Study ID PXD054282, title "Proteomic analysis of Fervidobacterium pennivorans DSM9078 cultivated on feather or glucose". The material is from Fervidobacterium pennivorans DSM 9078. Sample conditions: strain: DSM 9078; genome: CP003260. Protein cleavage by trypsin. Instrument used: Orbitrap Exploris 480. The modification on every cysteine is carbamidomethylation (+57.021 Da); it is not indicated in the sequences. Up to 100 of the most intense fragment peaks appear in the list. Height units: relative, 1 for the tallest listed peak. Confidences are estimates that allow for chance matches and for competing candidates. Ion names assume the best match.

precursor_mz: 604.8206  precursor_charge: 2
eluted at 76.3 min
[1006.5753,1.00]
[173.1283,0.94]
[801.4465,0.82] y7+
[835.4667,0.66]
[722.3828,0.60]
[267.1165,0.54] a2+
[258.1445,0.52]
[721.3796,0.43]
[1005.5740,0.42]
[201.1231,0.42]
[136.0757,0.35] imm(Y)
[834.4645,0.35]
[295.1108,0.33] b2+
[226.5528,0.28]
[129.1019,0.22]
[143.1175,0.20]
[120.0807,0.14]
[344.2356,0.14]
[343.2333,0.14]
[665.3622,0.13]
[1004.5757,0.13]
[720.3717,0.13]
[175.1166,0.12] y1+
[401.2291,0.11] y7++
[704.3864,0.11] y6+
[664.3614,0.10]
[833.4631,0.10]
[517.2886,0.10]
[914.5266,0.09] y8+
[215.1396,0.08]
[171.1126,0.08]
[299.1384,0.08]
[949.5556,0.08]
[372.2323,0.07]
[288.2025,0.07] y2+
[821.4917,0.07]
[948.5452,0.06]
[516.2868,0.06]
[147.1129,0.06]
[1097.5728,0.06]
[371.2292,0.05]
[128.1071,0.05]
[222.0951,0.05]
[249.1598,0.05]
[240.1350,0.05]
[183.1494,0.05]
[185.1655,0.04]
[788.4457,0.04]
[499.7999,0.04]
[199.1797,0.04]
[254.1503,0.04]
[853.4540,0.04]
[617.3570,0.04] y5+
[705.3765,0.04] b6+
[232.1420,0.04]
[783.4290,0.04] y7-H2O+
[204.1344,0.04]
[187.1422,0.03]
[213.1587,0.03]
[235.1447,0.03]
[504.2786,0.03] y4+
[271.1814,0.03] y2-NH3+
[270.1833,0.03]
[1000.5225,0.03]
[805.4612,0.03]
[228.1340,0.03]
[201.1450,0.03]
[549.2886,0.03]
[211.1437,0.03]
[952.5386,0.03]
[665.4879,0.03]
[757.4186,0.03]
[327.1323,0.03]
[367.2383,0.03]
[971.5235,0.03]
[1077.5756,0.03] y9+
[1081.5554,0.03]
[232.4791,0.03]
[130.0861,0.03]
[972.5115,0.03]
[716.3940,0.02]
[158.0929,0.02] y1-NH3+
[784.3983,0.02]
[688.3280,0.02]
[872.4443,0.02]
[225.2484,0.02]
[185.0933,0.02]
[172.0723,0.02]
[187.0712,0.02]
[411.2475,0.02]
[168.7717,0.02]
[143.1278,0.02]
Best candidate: MYIPSLSEIR
Estimated probability: 0.99
Modifications: none
Calculated mass: 1207.6271 Da
Error: -0.4 ppm
Matched intensity: 23%
Protein match: Alpha-galactosidase (Ferpe_0846, H9UBR9)
Residues: 1-10
Taxon: Fervidobacterium pennivorans
Residues whose order the peaks leave open: S7-E8
Probably co-isolated: YYYVEPFHIDEAIR (3+, m/z 605.63): 327.1323 = b2+, 716.3940 = y6+, 853.4540 = y7+, 1000.5225 = y8+, 1097.5728 = y9+